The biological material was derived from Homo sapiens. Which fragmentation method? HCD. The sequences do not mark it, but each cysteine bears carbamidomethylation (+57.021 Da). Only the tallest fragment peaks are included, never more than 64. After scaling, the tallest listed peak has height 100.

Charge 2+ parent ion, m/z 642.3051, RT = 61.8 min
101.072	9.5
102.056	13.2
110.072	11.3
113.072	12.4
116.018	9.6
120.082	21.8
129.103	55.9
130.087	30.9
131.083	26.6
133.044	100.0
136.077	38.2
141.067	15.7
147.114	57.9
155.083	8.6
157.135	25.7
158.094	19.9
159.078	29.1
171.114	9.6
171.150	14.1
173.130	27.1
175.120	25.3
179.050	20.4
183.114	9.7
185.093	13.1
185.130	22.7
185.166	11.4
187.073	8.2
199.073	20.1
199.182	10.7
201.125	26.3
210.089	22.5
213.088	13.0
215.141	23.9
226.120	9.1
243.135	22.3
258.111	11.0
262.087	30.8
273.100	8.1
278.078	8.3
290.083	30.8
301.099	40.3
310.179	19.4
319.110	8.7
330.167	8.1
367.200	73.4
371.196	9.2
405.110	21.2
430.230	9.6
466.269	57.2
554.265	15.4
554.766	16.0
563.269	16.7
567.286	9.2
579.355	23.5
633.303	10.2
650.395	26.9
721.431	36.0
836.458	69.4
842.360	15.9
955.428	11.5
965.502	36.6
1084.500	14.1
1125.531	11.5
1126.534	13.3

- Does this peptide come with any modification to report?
  Yes, record deamidation on Q4.

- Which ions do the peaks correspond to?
  147.114 -> y1 +K; 310.179 -> y2 +Y; 367.200 -> y3 +G; 466.269 -> y4 +V; 579.355 -> y5 +I; 650.395 -> y6 +A; 721.431 -> y7 +A; 836.458 -> y8 +D; 965.502 -> y9 +Q[Deamidated]; 1125.531 -> y10 +C; 563.269 -> y10++; 159.078 -> b2 +GT; 319.110 -> b3 +C; 129.103 -> y1-H2O; 130.087 -> y1-NH3; 554.265 -> y10-H2O++; 141.067 -> b2-H2O; 301.099 -> b3-H2O; 131.083 -> a2; 633.303 -> precursor-H2O++; 157.135 -> int(AI-CO); 185.130 -> int(AI); 187.073 -> int(DA); 258.111 -> int(DAA); 262.087 -> int(TC); 290.083 -> int(CQ[Deamidated]); 371.196 -> int(DAAI); 405.110 -> int(CQ[Deamidated]D); 133.044 -> imm C(cam); 136.077 -> imm Y; 554.766 -> y10-H2O++ iso1; 1126.534 -> y10 iso1

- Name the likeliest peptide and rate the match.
  GTCQ[Deamidated]DAAIVGYK
P(correct): 99%